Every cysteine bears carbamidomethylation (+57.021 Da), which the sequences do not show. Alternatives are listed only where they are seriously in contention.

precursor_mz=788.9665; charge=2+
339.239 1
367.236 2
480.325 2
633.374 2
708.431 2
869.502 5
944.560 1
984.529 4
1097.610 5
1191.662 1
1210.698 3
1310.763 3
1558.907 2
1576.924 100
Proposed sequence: GPLVILDHVK[hydroxyisobutyryl]FPR
Chance of being right: 40%
Measured neutral mass: 1575.918 Da
Annotated peaks:
y4	633.374
y6 +HV	869.502
y7 +D	984.529
y8 +L	1097.610
y9 +I	1210.698
b4	367.236
b5 +I	480.325
b7 +LD	708.431
b9 +HV	944.560
a4	339.239
parent	1576.924

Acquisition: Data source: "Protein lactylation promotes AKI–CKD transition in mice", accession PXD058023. This one is from Mus musculus. Conditions of this sample: material: kidney. The digestion used trypsin. The experiment used timsTOF Pro as its mass spectrometer. The software merged each recognised isotope cluster into one peak at charge 1.